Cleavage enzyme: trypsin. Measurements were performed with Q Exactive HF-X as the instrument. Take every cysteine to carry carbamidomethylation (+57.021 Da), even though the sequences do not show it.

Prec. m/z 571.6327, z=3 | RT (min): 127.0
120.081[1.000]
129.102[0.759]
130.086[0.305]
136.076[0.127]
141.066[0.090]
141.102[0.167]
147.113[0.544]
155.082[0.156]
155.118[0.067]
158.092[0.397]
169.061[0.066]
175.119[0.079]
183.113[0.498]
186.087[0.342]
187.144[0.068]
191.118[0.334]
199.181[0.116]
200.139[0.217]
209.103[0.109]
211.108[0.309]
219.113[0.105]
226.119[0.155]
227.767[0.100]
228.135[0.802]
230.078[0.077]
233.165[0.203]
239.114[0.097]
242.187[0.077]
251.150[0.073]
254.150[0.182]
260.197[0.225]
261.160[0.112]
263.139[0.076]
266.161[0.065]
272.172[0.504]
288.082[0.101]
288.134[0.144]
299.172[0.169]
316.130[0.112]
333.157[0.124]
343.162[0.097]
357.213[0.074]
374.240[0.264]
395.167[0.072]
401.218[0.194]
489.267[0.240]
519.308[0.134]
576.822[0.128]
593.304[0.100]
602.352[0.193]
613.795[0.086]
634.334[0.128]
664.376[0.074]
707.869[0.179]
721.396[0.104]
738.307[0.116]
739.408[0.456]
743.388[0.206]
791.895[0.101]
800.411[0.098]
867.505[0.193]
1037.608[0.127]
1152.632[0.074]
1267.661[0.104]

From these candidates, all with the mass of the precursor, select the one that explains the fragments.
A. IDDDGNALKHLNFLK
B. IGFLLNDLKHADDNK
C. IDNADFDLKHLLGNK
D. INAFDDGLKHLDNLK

Answer: D, INAFDDGLKHLDNLK. b and y ions matched in the spectrum: 4 for A, 3 for B, 6 for C and 18 for D.

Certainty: probable
Peak annotations: 147.113 (y1), 260.197 (y2), 374.240 (y3), 489.267 (y4), 602.352 (y5), 739.408 (y6), 867.505 (y7), 1037.608 (y9), 519.308 (y9++), 1152.632 (y10), 576.822 (y10++), 1267.661 (y11), 634.334 (y11++), 707.869 (y12++), 743.388 (y13++), 800.411 (y14++), 228.135 (b2), 299.172 (b3), 129.102 (y1-H2O), 130.086 (y1-NH3), 242.187 (y2-H2O), 357.213 (y3-NH3), 721.396 (y6-H2O), 791.895 (y14-NH3++), 211.108 (b2-NH3), 200.139 (a2), 158.092 (internal NA-CO), 186.087 (internal NA), 191.118 (internal AF-CO), 219.113 (internal AF), 230.078 (internal DN), 251.150 (internal HL), 266.161 (internal KH), 288.082 (internal DDG), 333.157 (internal NAF), 343.162 (internal LDN), 120.081 (imm F)